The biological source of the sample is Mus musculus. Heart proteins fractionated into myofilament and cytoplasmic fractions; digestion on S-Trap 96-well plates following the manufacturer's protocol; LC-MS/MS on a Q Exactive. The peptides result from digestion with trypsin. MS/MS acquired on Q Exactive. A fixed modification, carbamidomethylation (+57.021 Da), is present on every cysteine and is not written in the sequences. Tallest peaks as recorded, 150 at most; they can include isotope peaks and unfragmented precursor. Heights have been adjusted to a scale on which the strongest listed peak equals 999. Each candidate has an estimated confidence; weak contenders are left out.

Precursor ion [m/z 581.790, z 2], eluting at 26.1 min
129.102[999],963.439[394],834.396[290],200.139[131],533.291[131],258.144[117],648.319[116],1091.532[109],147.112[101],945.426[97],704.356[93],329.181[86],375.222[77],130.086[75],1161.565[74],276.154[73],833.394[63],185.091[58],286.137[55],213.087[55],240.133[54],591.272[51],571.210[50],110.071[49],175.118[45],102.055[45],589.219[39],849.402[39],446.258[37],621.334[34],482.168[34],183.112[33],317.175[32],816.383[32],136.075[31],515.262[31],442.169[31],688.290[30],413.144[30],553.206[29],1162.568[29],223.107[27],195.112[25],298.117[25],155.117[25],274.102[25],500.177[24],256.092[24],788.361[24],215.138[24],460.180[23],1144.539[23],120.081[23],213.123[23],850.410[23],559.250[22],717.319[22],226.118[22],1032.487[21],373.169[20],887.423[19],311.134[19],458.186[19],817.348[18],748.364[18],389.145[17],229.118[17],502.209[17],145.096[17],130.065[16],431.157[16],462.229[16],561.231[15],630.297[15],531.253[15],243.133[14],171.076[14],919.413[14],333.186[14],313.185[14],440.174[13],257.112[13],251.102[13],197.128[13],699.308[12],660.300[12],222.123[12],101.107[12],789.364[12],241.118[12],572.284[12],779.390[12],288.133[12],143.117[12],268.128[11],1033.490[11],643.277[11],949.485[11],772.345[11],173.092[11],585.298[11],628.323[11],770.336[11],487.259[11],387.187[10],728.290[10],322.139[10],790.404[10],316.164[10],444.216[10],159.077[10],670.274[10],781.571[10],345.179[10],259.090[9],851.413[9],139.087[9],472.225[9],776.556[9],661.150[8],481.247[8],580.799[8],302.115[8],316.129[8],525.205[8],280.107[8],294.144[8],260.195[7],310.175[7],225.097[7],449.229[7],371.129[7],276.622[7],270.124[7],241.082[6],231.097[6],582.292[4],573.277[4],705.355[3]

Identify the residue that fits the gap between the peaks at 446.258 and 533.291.
With a residue mass of 87.032, serine (S) matches the gap of 87.033.

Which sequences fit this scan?
* AKEWDSAVEK - 0.99

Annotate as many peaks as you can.
| m/z | ion |
|---|---|
| 129.102 | y1-H2O |
| 963.439 | y8 |
| 834.396 | y7 |
| 200.139 | b2 |
| 533.291 | y5 |
| 258.144 | y2-H2O |
| 648.319 | y6 |
| 1091.532 | y9 |
| 147.112 | y1 |
| 945.426 | y8-H2O |
| 329.181 | b3 |
| 375.222 | y3 |
| 130.086 | y1-NH3 |
| 276.154 | y2 |
| 102.055 | imm(E) |
| 446.258 | y4 |
| 183.112 | b2-NH3 |
| 816.383 | y7-H2O |
| 515.262 | b4 |
| 413.144 | internal EWD-H2O |
| 1162.568 | prec |
| 298.117 | internal EW-H2O |
| 274.102 | internal DSA |
| 256.092 | internal DSA-H2O |
| 788.361 | b7 |
| 460.180 | internal WDSA |
| 559.250 | internal KEWD |
| 717.319 | b6 |
| 373.169 | internal DSAV |
| 887.423 | b8 |
| 389.145 | internal WDS |
| 229.118 | internal VE |
| 431.157 | internal EWD |
| 699.308 | b6-H2O |
| 101.107 | imm(K) |
| 789.364 | b7 isotope |
| 288.133 | internal EW-CO |
| 387.187 | internal SAVE |
| 444.216 | b8^2 |
| 159.077 | internal SA |
| 302.115 | internal WD |
| 316.129 | internal EW |
| 573.277 | prec-NH3^2 |

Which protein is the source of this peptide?
Coiled-coil domain-containing protein 141 (Ccdc141, E9Q8Q6), residues 298 to 307.

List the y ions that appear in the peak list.
y1, y2, y3, y4, y5, y6, y7, y8 and y9.